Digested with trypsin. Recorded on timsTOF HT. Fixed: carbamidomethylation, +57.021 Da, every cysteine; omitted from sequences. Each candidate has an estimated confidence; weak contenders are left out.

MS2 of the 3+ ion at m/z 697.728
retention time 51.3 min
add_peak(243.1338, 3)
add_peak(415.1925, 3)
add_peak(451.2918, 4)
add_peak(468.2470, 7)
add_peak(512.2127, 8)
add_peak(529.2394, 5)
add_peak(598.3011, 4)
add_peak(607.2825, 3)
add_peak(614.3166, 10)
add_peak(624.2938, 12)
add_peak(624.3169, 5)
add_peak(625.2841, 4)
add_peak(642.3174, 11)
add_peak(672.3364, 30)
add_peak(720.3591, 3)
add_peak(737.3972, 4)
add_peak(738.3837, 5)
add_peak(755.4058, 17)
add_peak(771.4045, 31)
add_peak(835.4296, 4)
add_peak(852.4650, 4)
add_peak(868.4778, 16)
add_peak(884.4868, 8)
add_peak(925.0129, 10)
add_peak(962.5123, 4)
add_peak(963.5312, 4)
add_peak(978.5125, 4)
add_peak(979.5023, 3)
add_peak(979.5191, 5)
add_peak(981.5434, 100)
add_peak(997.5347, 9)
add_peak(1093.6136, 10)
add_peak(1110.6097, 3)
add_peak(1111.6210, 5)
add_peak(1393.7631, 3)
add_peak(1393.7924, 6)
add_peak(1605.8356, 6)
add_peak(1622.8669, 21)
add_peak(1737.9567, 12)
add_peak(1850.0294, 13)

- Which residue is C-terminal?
  K, that is, lysine.

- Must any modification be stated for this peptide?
  Modifications to report: none.

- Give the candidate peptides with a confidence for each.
  ELILNDGNKIPLVGFGTYK
Probability: 0.99

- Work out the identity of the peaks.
  243.13 -> b2, 415.19 -> DGNK internal, 451.29 -> b4-H2O, 468.25 -> y4, 672.34 -> y6, 737.40 -> b7-H2O, 755.41 -> b7, 771.40 -> y7, 868.48 -> y16++, 884.49 -> y8, 925.01 -> y17++, 963.53 -> y9-H2O, 979.52 -> b9-H2O, 981.54 -> y9, 997.53 -> b9, 1110.61 -> b10, 1111.62 -> b10 iso1, 1393.79 -> y13, 1605.84 -> y15-NH3, 1622.87 -> y15

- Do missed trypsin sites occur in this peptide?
  1 (after K9).